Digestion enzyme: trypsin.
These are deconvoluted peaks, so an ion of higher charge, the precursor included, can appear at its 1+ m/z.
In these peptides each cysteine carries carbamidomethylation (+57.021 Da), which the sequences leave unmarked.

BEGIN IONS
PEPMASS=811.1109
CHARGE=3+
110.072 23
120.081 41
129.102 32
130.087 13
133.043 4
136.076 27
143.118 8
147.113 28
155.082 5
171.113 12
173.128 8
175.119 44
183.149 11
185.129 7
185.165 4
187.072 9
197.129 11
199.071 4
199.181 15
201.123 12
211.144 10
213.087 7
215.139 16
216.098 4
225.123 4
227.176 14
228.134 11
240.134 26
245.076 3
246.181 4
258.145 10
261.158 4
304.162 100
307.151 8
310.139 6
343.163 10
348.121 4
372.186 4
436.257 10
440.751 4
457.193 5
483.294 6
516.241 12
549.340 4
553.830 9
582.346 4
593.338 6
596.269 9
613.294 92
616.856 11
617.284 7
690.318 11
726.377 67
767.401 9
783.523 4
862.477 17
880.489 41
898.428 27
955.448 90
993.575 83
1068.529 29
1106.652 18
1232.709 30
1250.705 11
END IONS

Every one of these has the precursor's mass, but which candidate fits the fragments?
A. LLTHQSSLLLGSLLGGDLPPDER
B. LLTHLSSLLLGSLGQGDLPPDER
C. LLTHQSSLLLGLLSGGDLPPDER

Answer: A (LLTHQSSLLLGSLLGGDLPPDER). Matched b and y ions: 19 for A, 8 for B and 17 for C.

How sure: almost certain, 99%
Peak assignments:
y(1)	175.12
y(2)	304.16
y(4)	516.24
y(5)	613.29
y(5)++	307.15
y(6)	726.38
y(8)	898.43
y(9)	955.45
y(10)	1068.53
b(2)	227.18
b(5)	593.34
b(7)	767.40
b(8)	880.49
b(8)++	440.75
b(9)	993.58
b(10)	1106.65
b(10)++	553.83
b(11)++	582.35
b(12)	1250.71
y(5)-NH3	596.27
b(8)-H2O	862.48
b(12)-H2O	1232.71
b(12)-H2O++	616.86
a(2)	199.18
int LG-CO	143.12
int LG	171.11
int SL-CO	173.13
int LP-CO	183.15
int LT-H2O	197.13
int SL	201.12
int LP	211.14
int PD	213.09
int LT	215.14
int QS	216.10
int LGG	228.13
int LGS-H2O	240.13
int DE	245.08
int LGS	258.15
int PPD	310.14
int LGGD	343.16
immonium H	110.07